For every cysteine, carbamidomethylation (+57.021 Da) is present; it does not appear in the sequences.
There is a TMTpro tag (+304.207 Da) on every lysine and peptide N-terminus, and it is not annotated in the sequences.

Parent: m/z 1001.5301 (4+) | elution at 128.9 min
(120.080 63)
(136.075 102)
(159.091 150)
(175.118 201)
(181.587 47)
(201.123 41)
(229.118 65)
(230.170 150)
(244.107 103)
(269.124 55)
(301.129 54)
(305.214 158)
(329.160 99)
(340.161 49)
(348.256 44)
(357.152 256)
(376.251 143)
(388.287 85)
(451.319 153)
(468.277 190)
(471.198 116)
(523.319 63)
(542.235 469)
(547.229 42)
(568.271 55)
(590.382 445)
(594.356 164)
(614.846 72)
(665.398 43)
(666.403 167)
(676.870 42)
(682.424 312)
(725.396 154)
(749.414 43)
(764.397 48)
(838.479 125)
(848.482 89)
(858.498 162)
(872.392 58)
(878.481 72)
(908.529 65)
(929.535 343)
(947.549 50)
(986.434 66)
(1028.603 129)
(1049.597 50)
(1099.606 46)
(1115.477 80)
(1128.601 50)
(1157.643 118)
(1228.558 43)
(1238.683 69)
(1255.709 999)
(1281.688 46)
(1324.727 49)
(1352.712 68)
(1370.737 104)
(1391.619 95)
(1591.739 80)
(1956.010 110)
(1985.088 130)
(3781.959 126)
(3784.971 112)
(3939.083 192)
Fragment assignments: 175.118 -> y1, 682.424 -> y6, 1255.709 -> y12, 376.251 -> b1, 523.319 -> b2, 594.356 -> b3, 725.396 -> b4, 838.479 -> b5, 1985.088 -> b12, 1049.597 -> b13++, 665.398 -> y6-NH3, 908.529 -> y8-NH3, 1238.683 -> y12-NH3, 676.870 -> y13-NH3++, 348.256 -> a1, 120.080 -> imm F, 305.214 -> intact tag
Leading candidate: AFAMIIDKLEEDINSSM[Oxidation]TNSTAASRPPVTLR
Reliability: very likely
Chemical formula: C160[13C]14H290N42[15N]4O56S2
Mass error: -3.5 ppm
Intensity explained: 35%
Bonds covered: 10 of 30
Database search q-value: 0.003
Organism: Mus musculus

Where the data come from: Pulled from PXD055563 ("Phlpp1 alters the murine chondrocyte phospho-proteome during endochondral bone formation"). The sample under study is from Mus musculus. Enzymatic digestion was performed using trypsin. What were the spectra measured on? Orbitrap Fusion Lumos.